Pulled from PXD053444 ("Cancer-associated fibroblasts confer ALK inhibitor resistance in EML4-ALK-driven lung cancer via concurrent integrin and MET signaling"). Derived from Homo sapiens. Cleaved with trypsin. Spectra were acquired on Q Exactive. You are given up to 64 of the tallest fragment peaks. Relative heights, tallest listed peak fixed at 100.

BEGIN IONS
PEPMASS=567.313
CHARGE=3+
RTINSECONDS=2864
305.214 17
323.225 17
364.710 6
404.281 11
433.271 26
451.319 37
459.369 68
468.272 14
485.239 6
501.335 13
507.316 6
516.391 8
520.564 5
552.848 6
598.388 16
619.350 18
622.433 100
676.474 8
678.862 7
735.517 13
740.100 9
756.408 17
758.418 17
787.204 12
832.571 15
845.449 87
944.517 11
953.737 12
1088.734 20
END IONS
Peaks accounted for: cleaved tag (305.214) | b1 (433.271) | y1 (451.319) | y2 (598.388) | b2 (619.350) | b3 (756.408) | y3 (758.418) | y4 (845.449) | y5 (944.517)
Best candidate: [+304.2071]-QWHVSC[+57.0215]FK[+304.2071], probability 0.99
Mods: a TMTpro tag on the N-terminus, carbamidomethylation on C6 and a TMTpro tag on K8 | Molecular formula: C66[13C]14H120N16[15N]4O18S | Calculated mass: 1698.9161 Da | Share of listed intensity explained: 41% | Cleavages seen: 7 of 7 | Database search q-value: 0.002 | Protein match: Actin-binding LIM protein 3 (ABLIM3, O94929) | Measured neutral mass: 1698.917 Da | Residues whose order the peaks leave open: none